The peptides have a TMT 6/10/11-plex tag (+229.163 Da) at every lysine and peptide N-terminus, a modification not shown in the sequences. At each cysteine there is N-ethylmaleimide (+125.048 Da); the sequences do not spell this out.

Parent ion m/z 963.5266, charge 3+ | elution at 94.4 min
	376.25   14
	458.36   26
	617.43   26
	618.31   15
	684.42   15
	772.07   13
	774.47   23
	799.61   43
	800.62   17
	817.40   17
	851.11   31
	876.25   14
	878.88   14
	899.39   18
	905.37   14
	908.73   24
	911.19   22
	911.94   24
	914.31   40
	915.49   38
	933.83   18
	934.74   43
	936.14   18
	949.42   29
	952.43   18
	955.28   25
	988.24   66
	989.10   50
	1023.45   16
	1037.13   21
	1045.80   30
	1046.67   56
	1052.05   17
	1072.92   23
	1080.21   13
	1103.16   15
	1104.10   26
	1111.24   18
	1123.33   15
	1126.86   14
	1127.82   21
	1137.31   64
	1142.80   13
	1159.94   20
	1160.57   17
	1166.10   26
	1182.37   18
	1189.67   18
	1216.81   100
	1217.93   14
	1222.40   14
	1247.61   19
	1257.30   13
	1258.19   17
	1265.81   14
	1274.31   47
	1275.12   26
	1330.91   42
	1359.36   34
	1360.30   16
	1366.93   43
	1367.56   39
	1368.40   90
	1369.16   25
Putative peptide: IDLLDDSCIKNEEAEGLAK
How sure: 99%
Chemical formula: C117[13C]12H213N26[15N]3O42S; Precursor error: +4.2 ppm; Explained intensity: 22%; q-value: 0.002; Protein's organism: Mus musculus; Residues whose order the peaks leave open: I1-D2, S7-K10, N11-E13, A14-E15, G16-A18
Identified fragments:
- y1, 376.25
- b2, 458.36
- y4, 617.43
- b4, 684.42
- b5, 799.61
- b5 isotope, 800.62
- y6, 817.40
- b6, 914.31
- y13^2+, 988.24
- y14^2+, 1045.80
- y15^2+, 1103.16
- b15-H2O^2+, 1127.82
- y16^2+, 1159.94
- y9, 1189.67
- b18^2+, 1257.30

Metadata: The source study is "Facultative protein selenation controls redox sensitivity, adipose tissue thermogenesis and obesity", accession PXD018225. Organism(s): Mus musculus. Cleavage enzyme: trypsin. Instrument: LTQ Orbitrap Velos, CID. The fragment scans are low resolution (about ±0.5 m/z).